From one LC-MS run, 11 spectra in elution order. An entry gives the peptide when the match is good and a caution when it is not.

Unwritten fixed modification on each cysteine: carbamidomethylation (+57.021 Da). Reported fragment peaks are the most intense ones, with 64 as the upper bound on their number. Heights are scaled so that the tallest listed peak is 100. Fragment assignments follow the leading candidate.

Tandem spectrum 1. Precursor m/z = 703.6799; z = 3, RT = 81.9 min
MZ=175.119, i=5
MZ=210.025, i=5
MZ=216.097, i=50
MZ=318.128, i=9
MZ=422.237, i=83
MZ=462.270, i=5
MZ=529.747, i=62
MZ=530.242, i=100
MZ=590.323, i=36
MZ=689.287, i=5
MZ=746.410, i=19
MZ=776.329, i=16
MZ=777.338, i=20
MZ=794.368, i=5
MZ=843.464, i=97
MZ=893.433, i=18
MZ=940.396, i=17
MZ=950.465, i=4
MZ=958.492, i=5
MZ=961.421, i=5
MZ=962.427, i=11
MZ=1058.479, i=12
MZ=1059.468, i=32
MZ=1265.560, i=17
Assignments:
175.119: y1 +R
462.270: y4 +SVT
590.323: y5 +Q
746.410: y7 +GV
843.464: y8 +P
422.237: y8++
958.492: y9 +D
794.368: b7
893.433: b8 +V
950.465: b9 +G
1265.560: b12 +AED
777.338: b7-NH3
216.097: internal QS
Assignment: KSTGQEYVGAEDPGVQSVTR as its M+1 isotope - 90%

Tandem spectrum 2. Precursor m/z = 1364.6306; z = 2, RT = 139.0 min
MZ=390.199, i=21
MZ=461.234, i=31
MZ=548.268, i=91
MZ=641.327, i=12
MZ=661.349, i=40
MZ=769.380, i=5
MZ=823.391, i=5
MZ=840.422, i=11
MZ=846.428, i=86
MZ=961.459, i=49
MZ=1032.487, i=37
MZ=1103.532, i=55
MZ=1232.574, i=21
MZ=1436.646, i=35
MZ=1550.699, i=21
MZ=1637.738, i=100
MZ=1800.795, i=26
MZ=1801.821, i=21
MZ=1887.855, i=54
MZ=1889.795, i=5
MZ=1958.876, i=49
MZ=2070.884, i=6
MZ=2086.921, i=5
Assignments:
390.199: y3 +NEK
461.234: y4 +A
548.268: y5 +S
661.349: y6 +L
846.428: y8 +GQ
961.459: y9 +D
1032.487: y10 +A
1103.532: y11 +A
1232.574: y12 +E
1436.646: y14 +GF
1550.699: y15 +N
1637.738: y16 +S
1800.795: y17 +Y
1887.855: y18 +S
1958.876: y19 +A
2086.921: y20 +Q
641.327: b6
769.380: b7 +Q
840.422: b8 +A
823.391: b8-NH3
Assignment: LDVANQQASYSNGFEAADGQLSANEK as its M+1 isotope - 99%

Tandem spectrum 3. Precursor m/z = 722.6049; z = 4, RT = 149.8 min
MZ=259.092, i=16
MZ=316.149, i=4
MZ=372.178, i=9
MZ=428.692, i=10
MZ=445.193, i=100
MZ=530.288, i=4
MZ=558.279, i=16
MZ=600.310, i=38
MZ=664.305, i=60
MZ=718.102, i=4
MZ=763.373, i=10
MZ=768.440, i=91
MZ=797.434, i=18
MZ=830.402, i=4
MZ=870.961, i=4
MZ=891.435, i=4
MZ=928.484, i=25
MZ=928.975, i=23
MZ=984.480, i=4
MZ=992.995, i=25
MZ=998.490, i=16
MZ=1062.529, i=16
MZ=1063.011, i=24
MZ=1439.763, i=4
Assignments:
664.305: y6
763.373: y7 +V
891.435: y8 +Q
830.402: b6
1439.763: b11
998.490: b16++
1062.529: b17++ +Q
600.310: y6-CH4SO
718.102: p-NH3++++
Assignment: MRHYEIIFLVHPDQSEQVGGM(ox)VER as its M+1 isotope - 60%

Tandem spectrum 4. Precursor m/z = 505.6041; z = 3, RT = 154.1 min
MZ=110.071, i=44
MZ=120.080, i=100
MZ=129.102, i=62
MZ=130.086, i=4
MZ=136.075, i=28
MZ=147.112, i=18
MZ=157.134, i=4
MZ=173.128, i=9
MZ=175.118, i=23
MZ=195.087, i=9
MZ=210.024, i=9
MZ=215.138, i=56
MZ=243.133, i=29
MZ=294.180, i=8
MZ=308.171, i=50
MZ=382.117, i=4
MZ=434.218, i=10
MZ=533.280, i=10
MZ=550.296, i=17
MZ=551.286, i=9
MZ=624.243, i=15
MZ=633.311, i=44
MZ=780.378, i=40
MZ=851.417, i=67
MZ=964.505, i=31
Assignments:
175.118: y1 +R
434.218: y3 +MQ
633.311: y6 +GAA
780.378: y7 +F
851.417: y8 +A
964.505: y9 +I
551.286: y10++ +H
243.133: b2 +IE
550.296: b5 +IGH
215.138: a2
195.087: internal GH
308.171: internal IGH
110.071: immonium H
120.080: immonium F
Assignment: IEIGHIAFGAAMQR as its M+1 isotope - 99%

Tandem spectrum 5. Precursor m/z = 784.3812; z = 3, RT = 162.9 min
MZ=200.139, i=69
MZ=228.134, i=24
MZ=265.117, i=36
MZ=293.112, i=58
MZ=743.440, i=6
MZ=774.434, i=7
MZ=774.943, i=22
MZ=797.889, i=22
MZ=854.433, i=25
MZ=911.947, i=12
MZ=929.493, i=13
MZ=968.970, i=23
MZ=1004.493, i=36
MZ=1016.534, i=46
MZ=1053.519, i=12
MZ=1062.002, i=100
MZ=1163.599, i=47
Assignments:
797.889: y12++
854.433: y13++ +L
911.947: y14++ +D
968.970: y15++ +N
1004.493: y16++ +A
1062.002: y17++ +D
228.134: b2 +NL
200.139: a2
265.117: internal YE-CO
293.112: internal YE
Assignment: NLDANDLCTIYEQRPLVCR as its M+1 isotope - 90%

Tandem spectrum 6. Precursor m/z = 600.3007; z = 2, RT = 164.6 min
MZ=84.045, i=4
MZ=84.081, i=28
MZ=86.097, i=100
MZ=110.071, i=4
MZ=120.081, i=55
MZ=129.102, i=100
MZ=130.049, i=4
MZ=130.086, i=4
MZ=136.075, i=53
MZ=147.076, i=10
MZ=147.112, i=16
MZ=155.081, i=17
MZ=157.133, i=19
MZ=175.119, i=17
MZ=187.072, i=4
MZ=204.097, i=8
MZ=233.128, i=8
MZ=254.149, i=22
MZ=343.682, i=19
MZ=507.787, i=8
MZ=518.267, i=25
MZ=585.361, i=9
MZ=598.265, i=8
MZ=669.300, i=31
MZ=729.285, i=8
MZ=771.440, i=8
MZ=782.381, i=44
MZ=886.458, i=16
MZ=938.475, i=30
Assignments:
175.119: y1 +R
598.265: y4 +YME
669.300: y5 +A
782.381: y6 +L
938.475: y8 +GV
518.267: y9++ +P
233.128: a2
155.081: internal PG
254.149: internal PGV
84.045: immonium E-H2O
86.097: immonium L/I
136.075: immonium Y
Assignment: YPGVLAYMER as its M+1 isotope - 99%

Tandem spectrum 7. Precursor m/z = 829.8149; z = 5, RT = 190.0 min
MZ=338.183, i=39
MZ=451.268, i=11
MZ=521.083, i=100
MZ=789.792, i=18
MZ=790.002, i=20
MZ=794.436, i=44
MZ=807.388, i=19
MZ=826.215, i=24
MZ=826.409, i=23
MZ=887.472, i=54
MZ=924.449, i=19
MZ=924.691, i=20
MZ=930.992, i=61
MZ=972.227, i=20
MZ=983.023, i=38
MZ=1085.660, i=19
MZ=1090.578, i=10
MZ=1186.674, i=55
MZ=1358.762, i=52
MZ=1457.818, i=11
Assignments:
1186.674: y11
794.436: y15++
887.472: y16++ +W
930.992: y17++ +S
338.183: b3 +ISH
451.268: b4 +L
826.215: p-NH3^5
826.409: p-NH3^5 isotope
Assignment: ISHLGYSFIHGTFKDFDGNFSWDSAKPEASKISVDLK as its M+1 isotope - 55%

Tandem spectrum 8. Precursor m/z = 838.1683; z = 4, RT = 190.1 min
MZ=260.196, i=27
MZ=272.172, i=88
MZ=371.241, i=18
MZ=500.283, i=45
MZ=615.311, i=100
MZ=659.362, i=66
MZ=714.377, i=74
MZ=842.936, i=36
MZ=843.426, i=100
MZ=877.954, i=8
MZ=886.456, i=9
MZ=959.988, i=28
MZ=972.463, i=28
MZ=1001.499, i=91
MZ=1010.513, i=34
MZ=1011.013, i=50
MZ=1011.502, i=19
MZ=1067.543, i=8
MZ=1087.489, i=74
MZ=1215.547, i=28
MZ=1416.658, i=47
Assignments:
272.172: y2 +PR
371.241: y3 +V
500.283: y4 +E
615.311: y5 +D
714.377: y6 +V
843.426: y7 +E
972.463: y8 +E
1087.489: y9 +D
1215.547: y10 +Q
659.362: b6
842.936: b15++
886.456: b16++ +S
959.988: b17++ +F
1010.513: b18++ +T
1001.499: b18-H2O++
1011.013: b18++ isotope
Assignment: AIHSHLPADGRPFWVSFTLQDEEVDEVPR as its M+2 isotope - 99%

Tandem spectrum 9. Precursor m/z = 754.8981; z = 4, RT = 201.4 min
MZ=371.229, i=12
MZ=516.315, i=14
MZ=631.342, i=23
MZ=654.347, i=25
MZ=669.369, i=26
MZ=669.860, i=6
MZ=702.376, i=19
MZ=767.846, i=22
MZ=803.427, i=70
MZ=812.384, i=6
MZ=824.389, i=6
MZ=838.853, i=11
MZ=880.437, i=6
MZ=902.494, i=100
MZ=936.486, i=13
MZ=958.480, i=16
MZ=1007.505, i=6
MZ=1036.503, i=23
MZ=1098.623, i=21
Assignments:
516.315: y4
631.342: y5 +D
702.376: y6 +A
803.427: y7 +T
902.494: y8 +V
1098.623: y10 +PV
371.229: b3 +EKL
880.437: b8
958.480: b18++
Assignment: EKLPDPAELGNAGSFFKNPVVTADLVER as its M+3 isotope - 85%

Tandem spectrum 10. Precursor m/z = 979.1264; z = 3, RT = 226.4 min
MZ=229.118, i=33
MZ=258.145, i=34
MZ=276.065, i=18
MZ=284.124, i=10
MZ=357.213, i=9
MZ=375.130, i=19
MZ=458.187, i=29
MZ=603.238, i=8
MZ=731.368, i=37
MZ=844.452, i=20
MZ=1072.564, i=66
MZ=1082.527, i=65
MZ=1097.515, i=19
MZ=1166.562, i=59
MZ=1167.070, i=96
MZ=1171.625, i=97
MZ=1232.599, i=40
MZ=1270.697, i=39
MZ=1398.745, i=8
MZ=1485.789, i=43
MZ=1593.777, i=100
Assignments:
1593.777: y11
1082.527: y17++
1166.562: y19++ +PA
229.118: b2 +ID
603.238: b5 +VCD
284.124: internal DPA
458.187: internal PSSAD
1167.070: y19++ isotope
Assignment: IDVCDPAPSSADIPYWELWKEEWK as its M+1 isotope - 60%

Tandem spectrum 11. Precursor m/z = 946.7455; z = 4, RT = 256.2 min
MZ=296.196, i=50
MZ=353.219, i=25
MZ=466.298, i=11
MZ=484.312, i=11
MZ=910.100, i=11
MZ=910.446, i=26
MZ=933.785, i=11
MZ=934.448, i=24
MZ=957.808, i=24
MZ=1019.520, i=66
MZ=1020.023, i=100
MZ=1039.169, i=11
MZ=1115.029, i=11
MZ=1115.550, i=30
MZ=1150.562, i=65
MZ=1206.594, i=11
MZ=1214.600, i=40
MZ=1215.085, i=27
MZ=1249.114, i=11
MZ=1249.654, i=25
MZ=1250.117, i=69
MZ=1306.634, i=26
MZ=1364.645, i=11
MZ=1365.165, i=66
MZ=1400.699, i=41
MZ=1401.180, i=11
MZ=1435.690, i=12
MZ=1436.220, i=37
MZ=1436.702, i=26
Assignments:
1115.029: y20++
1150.562: y21++ +A
1214.600: y22++ +Q
1250.117: y23++ +A
1364.645: y25++ +TQ
910.100: y25+++
933.785: y26+++ +A
1435.690: y27++ +A
484.312: b5
1249.654: y11-NH3
296.196: b3-H2O
466.298: b5-H2O
Assignment: ISLVALAMIAATQAQANDQADSKGFIEDSHANVLLR as its M+2 isotope - 35%; else ISLVALAM(ox)VAATQAQANDQADSKGFIEDSHANVLLR - 15%; else ISLVALAMIAATQAQANDQADSKGFLEDSHANVLLR as its M+2 isotope - 5%

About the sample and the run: The origin of the sample is Pseudomonas putida KT2440. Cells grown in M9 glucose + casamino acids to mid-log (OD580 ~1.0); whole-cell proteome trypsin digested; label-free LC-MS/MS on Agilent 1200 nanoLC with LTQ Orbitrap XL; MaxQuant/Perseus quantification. Conditions of this sample: strain: PaW85 (KT2440 isogenic); material: whole cells; genotype: wild type; medium: M9 glucose + casamino acids; time: mid-log phase. The peptides come from proteins digested with trypsin. The experiment used LTQ Orbitrap XL as its mass spectrometer.